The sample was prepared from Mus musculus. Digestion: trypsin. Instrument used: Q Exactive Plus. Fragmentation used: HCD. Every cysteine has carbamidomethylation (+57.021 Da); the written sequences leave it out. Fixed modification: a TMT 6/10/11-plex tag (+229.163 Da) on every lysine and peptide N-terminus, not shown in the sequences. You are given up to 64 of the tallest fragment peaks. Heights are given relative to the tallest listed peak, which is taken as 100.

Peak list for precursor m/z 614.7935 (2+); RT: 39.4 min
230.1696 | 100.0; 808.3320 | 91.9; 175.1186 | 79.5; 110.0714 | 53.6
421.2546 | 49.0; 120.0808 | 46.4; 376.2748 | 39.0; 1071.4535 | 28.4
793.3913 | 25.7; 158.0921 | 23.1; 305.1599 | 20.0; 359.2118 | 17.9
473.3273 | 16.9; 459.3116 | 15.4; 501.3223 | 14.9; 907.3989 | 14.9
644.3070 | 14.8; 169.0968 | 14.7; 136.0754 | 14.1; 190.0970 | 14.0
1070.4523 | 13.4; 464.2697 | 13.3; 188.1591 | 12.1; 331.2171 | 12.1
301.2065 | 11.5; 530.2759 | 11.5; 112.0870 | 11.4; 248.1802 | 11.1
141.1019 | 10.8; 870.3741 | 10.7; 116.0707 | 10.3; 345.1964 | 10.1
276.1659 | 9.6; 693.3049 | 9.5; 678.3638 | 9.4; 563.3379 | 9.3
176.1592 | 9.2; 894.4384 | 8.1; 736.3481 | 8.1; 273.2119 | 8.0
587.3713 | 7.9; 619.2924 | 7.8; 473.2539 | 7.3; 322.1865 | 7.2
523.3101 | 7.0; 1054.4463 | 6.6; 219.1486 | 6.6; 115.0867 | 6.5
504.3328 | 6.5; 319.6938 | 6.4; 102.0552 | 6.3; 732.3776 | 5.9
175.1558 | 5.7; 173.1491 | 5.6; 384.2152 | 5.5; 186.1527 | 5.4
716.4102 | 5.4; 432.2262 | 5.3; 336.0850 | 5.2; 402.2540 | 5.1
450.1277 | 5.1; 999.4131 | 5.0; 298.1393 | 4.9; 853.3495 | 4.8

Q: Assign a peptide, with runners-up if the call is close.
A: ENGM(+31.99)DVFR [probable]

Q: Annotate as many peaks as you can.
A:
102.0552: imm E
112.0870: imm R-NH3
120.0808: imm F
158.0921: y1-NH3
175.1186: y1
230.1696: cleaved tag
305.1599: y2-NH3
322.1865: y2
331.2171: a1
336.0850: int GM(+31.99)D
359.2118: b1
421.2546: y3
450.1277: int NGM(+31.99)D
473.2539: b2
530.2759: b3
693.3049: b4
808.3320: b5
853.3495: y7-NH3
870.3741: y7
907.3989: b6

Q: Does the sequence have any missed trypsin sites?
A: None.

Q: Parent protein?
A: Pyruvate carboxylase, mitochondrial (Pc, Q05920), residues 668 to 675; number of other genes with the same peptide: 1.

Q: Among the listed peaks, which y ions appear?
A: y1, y2, y3 and y7.

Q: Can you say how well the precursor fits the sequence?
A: Theoretical m/z 614.7951; mass error -2.6 ppm.